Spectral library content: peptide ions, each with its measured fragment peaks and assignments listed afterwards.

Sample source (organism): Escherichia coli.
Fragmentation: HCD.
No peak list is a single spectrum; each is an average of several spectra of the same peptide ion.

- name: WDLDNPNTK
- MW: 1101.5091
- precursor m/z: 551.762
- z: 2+
  [84.04,158]
  [84.08,487] "K-NH3 immonium"
  [86.10,1000] "L/I immonium"
  [87.06,80] "N immonium"
  [88.04,132] "D immonium"
  [96.39,100]
  [101.07,136]
  [102.05,99]
  [104.05,156]
  [110.07,407]
  [112.05,93]
  [115.09,68]
  [120.08,306]
  [129.07,69]
  [129.10,595] "y1-H2O"
  [130.07,222]
  [130.09,259] "y1-NH3"
  [132.08,161]
  [133.04,149]
  [136.06,65]
  [136.08,644]
  [143.12,63]
  [147.11,426] "y1"
  [153.07,137]
  [155.08,71]
  [155.12,96]
  [157.13,81]
  [158.09,115]
  [159.09,532] "W immonium"
  [169.13,179]
  [170.06,321]
  [170.09,248]
  [175.12,390]
  [183.11,94]
  [183.15,122]
  [197.13,80]
  [201.12,109]
  [202.09,89]
  [204.13,64]
  [217.14,77]
  [218.10,111]
  [219.11,237]
  [223.11,93]
  [226.12,89]
  [229.06,98]
  [242.15,69]
  [246.09,121]
  [247.11,130]
  [248.16,104] "y2"
  [251.10,65]
  [276.10,80]
  [283.11,75]
  [285.09,236]
  [289.13,67]
  [302.11,73] "b2"
  [307.14,285]
  [310.18,193]
  [318.15,73]
  [436.23,83]
  [438.18,63]
  [442.23,63] "y4-NH3"
  [459.26,137] "y4"
  [657.41,84]
  [728.44,77]
$$$$
Estimated confidence: near certain, 99%

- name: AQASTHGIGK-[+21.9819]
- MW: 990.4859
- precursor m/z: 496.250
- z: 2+
  [101.11,22] "K immonium"
  [110.07,172] "H immonium"
  [129.10,194]
  [130.09,76]
  [136.08,13]
  [143.12,63]
  [147.11,130]
  [151.08,24] "y1-H2O"
  [155.08,89]
  [166.05,106]
  [172.11,77] "a2"
  [175.12,118]
  [183.08,301] "b2-NH3"
  [186.12,34]
  [187.11,27]
  [195.09,41] "int. HG"
  [200.10,580] "b2"
  [204.13,200]
  [226.12,61] "y2"
  [271.14,87] "b3"
  [326.15,32] "int. STH"
  [338.15,34]
  [339.20,20] "y3"
  [383.17,56] "int. STHG"
  [387.68,37]
  [396.22,85] "y4"
  [396.70,28] "y8^2"
  [442.72,26]
  [443.21,38]
  [451.73,137] "y9-H2O^2"
  [452.22,200] "y9-NH3^2"
  [457.21,34]
  [460.73,41] "y9^2"
  [465.23,35]
  [478.24,30]
  [478.73,84]
  [533.28,83] "y5"
  [593.27,99]
  [620.28,46]
  [634.33,59] "y6"
  [647.29,28]
  [653.30,18] "b7"
  [664.30,345]
  [675.28,48]
  [721.36,317] "y7"
  [748.37,25] "b8-H2O"
  [760.37,124]
  [774.39,107] "y8-H2O"
  [775.33,50]
  [792.40,1000] "y8"
  [817.40,25]
  [837.44,20]
  [863.40,60]
  [864.41,35]
  [881.45,64]
  [903.43,136] "y9-NH3"
  [920.46,41] "y9"
  [969.52,18]
$$$$
Estimated confidence: near certain, 99%

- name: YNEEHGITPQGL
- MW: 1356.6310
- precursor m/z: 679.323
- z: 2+
  [120.08,523]
  [129.10,545]
  [130.09,549]
  [132.10,234] "y1"
  [136.08,789] "Y immonium"
  [143.12,282]
  [147.11,579]
  [175.12,299]
  [187.11,156]
  [189.12,315] "y2"
  [201.12,154]
  [215.10,183]
  [216.10,189]
  [218.15,175]
  [226.12,1000]
  [255.15,191]
  [267.11,200]
  [278.11,136] "b2"
  [283.14,197] "int. PQG"
  [299.17,230] "y3-H2O"
  [302.52,156]
  [317.18,146] "y3"
  [324.13,170] "int. EHG"
  [327.17,147] "int. TPQ"
  [391.21,151]
  [397.21,564] "y4-NH3"
  [409.22,172] "int. HGIT"
  [414.23,919] "y4"
  [456.29,375]
  [461.25,209]
  [515.28,194] "y5"
  [522.24,187]
  [543.33,584]
  [549.28,210]
  [562.29,510]
  [633.33,727]
  [635.33,422]
  [656.41,443]
  [673.26,224] "b5"
  [681.36,149]
  [727.45,375]
  [730.27,385] "b6"
  [748.42,308]
  [754.35,132]
  [785.36,146]
  [785.86,290]
  [796.39,705]
  [815.37,241] "a7"
  [817.41,162]
  [818.43,220]
  [825.36,137] "b7-H2O"
  [835.39,196]
  [842.47,157]
  [843.36,684] "b7"
  [900.39,234]
  [916.44,172]
  [917.48,149]
  [926.40,606] "b8-H2O"
  [927.42,597] "b8-H2O 13C"
  [944.41,771] "b8"
  [956.50,141]
  [984.46,130]
  [1117.51,145]
  [1169.53,181] "b10"
$$$$
Estimated confidence: near certain, 99%